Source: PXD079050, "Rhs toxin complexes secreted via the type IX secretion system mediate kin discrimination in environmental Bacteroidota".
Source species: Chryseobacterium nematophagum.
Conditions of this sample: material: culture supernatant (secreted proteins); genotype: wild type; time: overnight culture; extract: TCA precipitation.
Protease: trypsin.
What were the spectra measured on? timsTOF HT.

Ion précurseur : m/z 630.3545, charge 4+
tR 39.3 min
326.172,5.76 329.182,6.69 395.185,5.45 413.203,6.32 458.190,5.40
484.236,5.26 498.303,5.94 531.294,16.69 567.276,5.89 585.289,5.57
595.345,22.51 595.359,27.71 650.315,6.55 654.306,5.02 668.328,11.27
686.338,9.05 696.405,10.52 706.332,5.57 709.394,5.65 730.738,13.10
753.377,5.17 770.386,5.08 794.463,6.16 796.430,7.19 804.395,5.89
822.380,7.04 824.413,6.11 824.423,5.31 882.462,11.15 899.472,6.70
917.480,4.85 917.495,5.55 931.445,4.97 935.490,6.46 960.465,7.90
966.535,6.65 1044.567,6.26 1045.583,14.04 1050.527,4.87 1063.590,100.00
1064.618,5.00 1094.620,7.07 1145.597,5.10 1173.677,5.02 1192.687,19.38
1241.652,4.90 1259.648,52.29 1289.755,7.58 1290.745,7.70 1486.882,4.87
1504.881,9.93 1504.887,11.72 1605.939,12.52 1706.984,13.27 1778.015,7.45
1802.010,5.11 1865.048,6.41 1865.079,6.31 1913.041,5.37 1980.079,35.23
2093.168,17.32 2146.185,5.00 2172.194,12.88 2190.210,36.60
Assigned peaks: 498.30 -> y4; 595.36 -> y5; 709.39 -> y6; 796.43 -> y7; 966.54 -> y9; 1063.59 -> y10; 1290.75 -> y12; 696.41 -> y13^2+; 1504.89 -> y14; 1605.94 -> y15; 1706.98 -> y16; 1778.02 -> y17; 1865.05 -> y18; 1980.08 -> y19; 2093.17 -> y20; 2190.21 -> y21; 730.74 -> y21^3+; 329.18 -> b3; 1045.58 -> y10-H2O; 1173.68 -> y11-H2O; 1486.88 -> y14-H2O; 794.46 -> y15-H2O^2+; 2172.19 -> y21-H2O; 326.17 -> internal-PIN(+0.98); 413.20 -> internal-PIN(+0.98)S; 585.29 -> internal-PIN(+0.98)SAT
Interpretation: TNIPIN(+0.98)SATTLTVKPGLSNPHTIK, 70% or TNIPINSATTLTVKPGLSNPHTIK via the M+1 peak, 20% or TN(+0.98)IPINSATTLTVKPGLSNPHTIK, 5%
Measured neutral mass: 2517.389 Da